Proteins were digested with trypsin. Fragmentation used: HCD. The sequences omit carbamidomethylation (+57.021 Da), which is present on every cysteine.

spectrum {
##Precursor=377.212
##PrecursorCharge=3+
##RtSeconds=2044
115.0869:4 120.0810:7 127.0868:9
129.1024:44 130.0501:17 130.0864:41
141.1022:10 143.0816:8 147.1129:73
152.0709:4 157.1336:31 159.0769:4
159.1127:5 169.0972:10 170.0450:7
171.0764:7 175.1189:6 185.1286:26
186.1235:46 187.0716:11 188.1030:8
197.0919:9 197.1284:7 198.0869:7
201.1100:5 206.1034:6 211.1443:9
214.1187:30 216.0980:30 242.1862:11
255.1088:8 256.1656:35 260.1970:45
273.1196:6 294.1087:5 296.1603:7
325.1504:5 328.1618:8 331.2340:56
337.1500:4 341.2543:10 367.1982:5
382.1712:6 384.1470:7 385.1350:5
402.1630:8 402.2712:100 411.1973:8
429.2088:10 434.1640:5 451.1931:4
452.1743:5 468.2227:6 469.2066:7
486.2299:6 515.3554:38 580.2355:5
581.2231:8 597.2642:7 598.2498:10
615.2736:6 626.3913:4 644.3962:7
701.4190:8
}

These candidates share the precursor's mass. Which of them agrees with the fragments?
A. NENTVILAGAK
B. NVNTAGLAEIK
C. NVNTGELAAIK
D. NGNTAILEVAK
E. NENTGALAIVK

C, NVNTGELAAIK.

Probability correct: 99%
Ion assignments: y1 = 147.1129, y2 = 260.1970, y3 = 331.2340, y4 = 402.2712, y5 = 515.3554, y6 = 644.3962, y7 = 701.4190, b2 = 214.1187, b3 = 328.1618, b4 = 429.2088, b5 = 486.2299, b6 = 615.2736, y1-H2O = 129.1024, y1-NH3 = 130.0864, y2-H2O = 242.1862, y6-H2O = 626.3913, b2-NH3 = 197.0919, b4-H2O = 411.1973, b5-H2O = 468.2227, b5-NH3 = 469.2066, b6-H2O = 597.2642, b6-NH3 = 598.2498, a2 = 186.1235, int. AA-CO = 115.0869, int. AA = 143.0816, int. LA-CO = 157.1336, int. TG = 159.0769, int. LA = 185.1286, int. GE = 187.0716, int. NT-CO = 188.1030, int. NT-H2O = 198.0869, int. NT = 216.0980, int. NTG-H2O = 255.1088, int. LAA = 256.1656, int. NTG = 273.1196, int. NTGE = 402.1630